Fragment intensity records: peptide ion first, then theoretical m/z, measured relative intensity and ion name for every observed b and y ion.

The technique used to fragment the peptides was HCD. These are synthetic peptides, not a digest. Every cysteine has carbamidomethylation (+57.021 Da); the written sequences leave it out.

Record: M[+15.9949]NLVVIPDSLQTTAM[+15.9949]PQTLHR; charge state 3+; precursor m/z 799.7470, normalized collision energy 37
175.119 / 25 y1
262.086 / 86 b2
312.178 / 16 y2
375.170 / 100 b3
376.214 / 3 y6^2
425.262 / 8 y3
474.238 / 24 b4
485.250 / 1 y8^2
526.310 / 10 y4
573.307 / 13 b5
686.391 / 6 b6
750.385 / 2 y13^2
751.421 / 68 y6
856.425 / 5 y15^2
898.456 / 11 y7
898.470 / 11 b8
969.493 / 13 y8
985.502 / 2 b9
1070.541 / 9 y9
1171.589 / 14 y10
1299.647 / 6 y11
1499.763 / 2 y13
1499.777 / 2 b14
1711.843 / 2 y15

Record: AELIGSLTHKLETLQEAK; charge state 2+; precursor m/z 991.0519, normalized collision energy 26
147.113 / 11 y1
201.087 / 16 b2
218.150 / 15 y2
314.171 / 59 b3
347.193 / 18 y3
427.255 / 13 b4
475.251 / 41 y4
689.383 / 17 y6
777.928 / 57 y14^2
834.470 / 40 y15^2
882.481 / 52 b16^2
891.012 / 24 y16^2
917.999 / 100 b17^2
931.509 / 22 y8
1050.594 / 17 b10
1059.604 / 23 y9
1196.663 / 23 y10
1292.721 / 12 b12
1297.711 / 50 y11
1634.911 / 13 b15

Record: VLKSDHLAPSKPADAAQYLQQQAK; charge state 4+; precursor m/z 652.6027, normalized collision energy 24
147.113 / 14 y1
213.160 / 22 b2
218.150 / 15 y2
301.666 / 8 y5^2
340.690 / 15 b6^2
346.208 / 11 y3
358.208 / 23 y6^2
397.232 / 37 b7^2
432.751 / 93 b8^2
439.740 / 31 y7^2
474.267 / 31 y4
481.277 / 3 b9^2
487.268 / 7 b14^3
503.769 / 16 y8^2
510.947 / 7 b15^3
524.793 / 2 b10^2
534.626 / 35 b16^3
539.288 / 4 y9^2
543.314 / 3 b5
574.807 / 1 y10^2
577.313 / 100 b17^3
581.972 / 7 y16^3
588.840 / 3 b11^2
602.326 / 92 y5
631.667 / 60 b18^3
643.346 / 4 y18^3
669.362 / 18 b19^3
672.885 / 1 b13^2
680.373 / 20 b6
689.032 / 2 y19^3
712.048 / 8 b20^3
715.410 / 82 y6
730.399 / 4 b14^2
754.734 / 2 b21^3
756.385 / 6 y21^3
765.917 / 11 b15^2
797.420 / 8 b22^3
799.084 / 34 y22^3
801.436 / 47 b16^2
821.099 / 7 b23^3
836.778 / 9 y23^3
864.494 / 30 b8
865.465 / 82 b17^2
872.455 / 63 y16^2
878.473 / 81 y7
907.973 / 22 y17^2
946.997 / 37 b18^2
964.515 / 4 y18^2
1003.539 / 9 b19^2
1006.532 / 17 y8
1067.568 / 3 b20^2
1077.569 / 3 y9
1131.598 / 1 b21^2
1148.606 / 2 y10
1176.674 / 1 b11
1263.633 / 1 y11
1431.723 / 2 y13

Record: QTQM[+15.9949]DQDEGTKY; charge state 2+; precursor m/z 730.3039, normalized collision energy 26
182.081 / 22 y1
230.114 / 32 b2
310.176 / 78 y2
358.172 / 9 b3
411.224 / 20 y3
468.245 / 83 y4
505.208 / 7 b4
551.721 / 13 y9^2
597.288 / 55 y5
615.751 / 45 y10^2
620.234 / 22 b5
639.767 / 12 b11^2
666.275 / 24 y11^2
712.315 / 100 y6
748.293 / 5 b6
840.373 / 39 y7
863.320 / 11 b7
955.400 / 81 y8
992.363 / 9 b8
1049.384 / 6 b9
1102.436 / 63 y9
1150.432 / 17 b10
1230.494 / 33 y10
1331.542 / 9 y11

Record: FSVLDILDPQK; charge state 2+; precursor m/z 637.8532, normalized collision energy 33
147.113 / 24 y1
235.108 / 26 b2
334.176 / 13 b3
372.224 / 100 y3
487.251 / 31 y4
562.287 / 7 b5
600.335 / 26 y5
713.419 / 20 y6
828.446 / 58 y7
941.530 / 64 y8
1040.599 / 18 y9
1127.631 / 20 y10
1128.594 / 7 b10

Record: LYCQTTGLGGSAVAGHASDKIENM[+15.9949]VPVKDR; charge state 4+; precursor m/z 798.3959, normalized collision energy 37
175.119 / 41 y1
277.155 / 28 b2
290.146 / 9 y2
307.685 / 6 y5^2
418.241 / 10 y3
437.185 / 18 b3
516.268 / 4 y13^3
517.309 / 3 y4
585.633 / 3 y15^3
614.362 / 100 y5
661.342 / 3 y18^3
672.869 / 4 y11^2
713.430 / 15 y6
752.046 / 12 y22^3
773.898 / 4 y13^2
808.748 / 3 y24^3
809.417 / 14 y14^2
877.946 / 7 y15^2
906.457 / 13 y16^2
941.976 / 18 y17^2
974.509 / 9 y8
991.510 / 10 y18^2
1027.028 / 6 y19^2
1070.544 / 4 y20^2
1099.055 / 4 y21^2
1103.551 / 11 y9
1127.566 / 18 y22^2
1184.108 / 3 y23^2
1212.619 / 5 y24^2
1216.635 / 5 y10
1344.730 / 3 y11
1546.789 / 4 y13
1617.827 / 2 y14
1882.944 / 3 y17

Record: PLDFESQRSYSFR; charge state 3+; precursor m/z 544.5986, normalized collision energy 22
175.119 / 1 y1
211.144 / 19 b2
326.171 / 7 b3
408.212 / 1 y6^2
409.219 / 1 y3
472.241 / 1 y7^2
487.241 / 1 b8^2
515.757 / 9 y8^2
530.757 / 1 b9^2
572.283 / 1 y4
580.278 / 7 y9^2
602.282 / 2 b5
612.288 / 1 b10^2
653.812 / 18 y10^2
655.804 / 1 b11^2
659.315 / 1 y5
711.326 / 100 y11^2
767.868 / 34 y12^2

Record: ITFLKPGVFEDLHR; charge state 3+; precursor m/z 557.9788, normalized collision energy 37
156.593 / 1 y2^2
175.119 / 14 y1
213.135 / 1 y3^2
215.139 / 11 b2
270.648 / 1 y4^2
312.178 / 6 y2
335.169 / 1 y5^2
362.207 / 4 b3
408.704 / 2 y6^2
425.262 / 21 y3
458.238 / 1 y7^2
475.292 / 1 b4
486.749 / 1 y8^2
535.275 / 18 y9^2
540.289 / 14 y4
599.322 / 13 y10^2
655.864 / 1 y11^2
669.331 / 11 y5
729.399 / 1 y12^2
779.922 / 2 y13^2
816.400 / 16 y6
856.529 / 1 b8
915.468 / 3 y7
972.490 / 11 y8
1069.542 / 100 y9
1197.637 / 5 y10
1310.722 / 2 y11

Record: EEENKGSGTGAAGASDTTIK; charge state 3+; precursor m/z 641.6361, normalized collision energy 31
147.113 / 7 y1
259.092 / 7 b2
260.197 / 3 y2
361.245 / 4 y3
432.227 / 6 y9^2
462.292 / 10 y4
495.212 / 4 b10^2
530.731 / 6 b11^2
566.249 / 3 b12^2
577.319 / 9 y5
630.279 / 4 b14^2
664.351 / 34 y6
731.308 / 3 b16^2
735.388 / 23 y7
768.387 / 4 y17^2
792.410 / 100 y8
832.908 / 6 y18^2
863.447 / 47 y9
934.484 / 3 y10
989.417 / 4 b10
991.505 / 10 y11
1060.454 / 4 b11

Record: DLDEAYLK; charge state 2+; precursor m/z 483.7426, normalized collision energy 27
147.113 / 9 y1
229.118 / 31 b2
260.197 / 13 y2
344.145 / 6 b3
369.687 / 1 y6^2
423.260 / 8 y3
426.229 / 3 y7^2
473.188 / 1 b4
494.297 / 13 y4
544.225 / 1 b5
623.340 / 18 y5
707.288 / 1 b6
738.367 / 100 y6
820.372 / 1 b7
851.451 / 1 y7